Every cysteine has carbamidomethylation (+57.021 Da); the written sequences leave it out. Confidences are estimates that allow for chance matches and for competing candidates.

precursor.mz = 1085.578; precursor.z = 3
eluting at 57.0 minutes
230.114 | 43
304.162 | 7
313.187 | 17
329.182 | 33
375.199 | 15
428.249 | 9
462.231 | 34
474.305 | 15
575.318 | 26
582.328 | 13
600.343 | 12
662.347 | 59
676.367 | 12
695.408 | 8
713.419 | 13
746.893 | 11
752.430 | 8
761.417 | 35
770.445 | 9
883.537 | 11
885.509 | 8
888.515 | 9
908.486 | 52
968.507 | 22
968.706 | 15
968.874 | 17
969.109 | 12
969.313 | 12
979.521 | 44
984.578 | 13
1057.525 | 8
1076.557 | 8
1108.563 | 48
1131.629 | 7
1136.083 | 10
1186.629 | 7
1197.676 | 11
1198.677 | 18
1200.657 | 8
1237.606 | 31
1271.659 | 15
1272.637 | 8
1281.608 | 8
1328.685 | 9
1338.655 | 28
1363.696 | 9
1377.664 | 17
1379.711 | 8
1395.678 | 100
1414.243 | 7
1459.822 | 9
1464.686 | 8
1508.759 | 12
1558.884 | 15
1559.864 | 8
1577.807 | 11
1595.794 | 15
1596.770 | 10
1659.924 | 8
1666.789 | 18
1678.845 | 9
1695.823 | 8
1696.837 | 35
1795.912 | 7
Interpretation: TQVVTALGLTPSKYVTSLGTEEAFVSLSAER, very high
Share of listed intensity explained: 72%
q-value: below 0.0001
From protein: ABC-type Fe3+-siderophores transport system (FRAAL4168, Q0RI61)
Position in protein: 173-203
Precursor neutral mass: 3253.712 Da
Fragment ions: 304.162 y2 +ER | 375.199 y3 +A | 462.231 y4 +S | 575.318 y5 +L | 662.347 y6 +S | 761.417 y7 +V | 908.486 y8 +F | 979.521 y9 +A | 1108.563 y10 +E | 1237.606 y11 +E | 1338.655 y12 +T | 1395.678 y13 +G | 1508.759 y14 +L | 1595.794 y15 +S | 1696.837 y16 +T | 1795.912 y17 +V | 1136.083 y21^2+ | 1271.659 y24^2+ +GLT | 1414.243 y27^2+ +TAL | 230.114 b2 +TQ | 329.182 b3 +V | 428.249 b4 +V | 713.419 b7 +TAL | 770.445 b8 +G | 984.578 b10 +LT | 1459.822 b14 | 1558.884 b15 +V | 1659.924 b16 +T | 1377.664 y13-H2O | 1678.845 y16-H2O | 582.328 b6-H2O | 695.408 b7-H2O | 752.430 b8-H2O | 313.187 internal PSK | 676.367 internal PSKYVT

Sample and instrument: The sample was sourced from Frankia alni ACN14a. Sample details: strain: ACN14a. The proteins were cleaved with trypsin. Instrument used: Q Exactive.